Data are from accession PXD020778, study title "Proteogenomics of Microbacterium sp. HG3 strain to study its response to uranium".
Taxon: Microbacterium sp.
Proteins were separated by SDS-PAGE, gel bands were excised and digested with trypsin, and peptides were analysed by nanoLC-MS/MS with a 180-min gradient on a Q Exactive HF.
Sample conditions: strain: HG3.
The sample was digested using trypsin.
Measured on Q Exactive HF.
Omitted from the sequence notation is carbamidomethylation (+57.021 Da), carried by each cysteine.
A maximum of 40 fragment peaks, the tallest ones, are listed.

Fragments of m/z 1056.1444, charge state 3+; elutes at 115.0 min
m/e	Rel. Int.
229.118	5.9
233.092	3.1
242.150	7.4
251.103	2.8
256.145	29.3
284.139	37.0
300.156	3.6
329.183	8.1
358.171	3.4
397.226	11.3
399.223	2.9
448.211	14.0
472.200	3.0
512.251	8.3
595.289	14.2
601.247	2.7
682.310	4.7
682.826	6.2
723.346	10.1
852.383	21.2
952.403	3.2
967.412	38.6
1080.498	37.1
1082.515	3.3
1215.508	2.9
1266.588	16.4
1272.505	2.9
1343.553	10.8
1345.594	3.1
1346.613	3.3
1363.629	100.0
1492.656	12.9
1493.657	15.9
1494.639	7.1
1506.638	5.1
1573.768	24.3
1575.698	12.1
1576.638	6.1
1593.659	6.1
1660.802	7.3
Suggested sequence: ALDGDEGPNTGGMGAYSPLPWLDEQFGSER, 99%
Mods: none | Formula: C137H200N36O49S | Theoretical neutral mass: 3165.3986 Da | Error: +4.0 ppm | Matched intensity: 85% | Backbone bonds with an ion: 16 of 29 | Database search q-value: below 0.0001 | Order not fixed by the main ion series: A1-D3, G4-D5, G7-M13, P18-L19, G27-R30
Peak labels:
int. LD: 229.118
int. YS-H2O: 233.092
int. YS: 251.103
int. PW-CO: 256.145
int. PW: 284.139
b3: 300.156
int. LPW: 397.226
y4: 448.211
b5: 472.200
int. PWLD: 512.251
y5: 595.289
b6: 601.247
y11++: 682.310
y6: 723.346
y7: 852.383
b10-H2O: 952.403
y8: 967.412
y9: 1080.498
b13: 1215.508
y10: 1266.588
b14: 1272.505
b15: 1343.553
y11-H2O: 1345.594
y11-NH3: 1346.613
y11: 1363.629
b16: 1506.638
y13: 1573.768
b17-NH3: 1576.638
b17: 1593.659
y14: 1660.802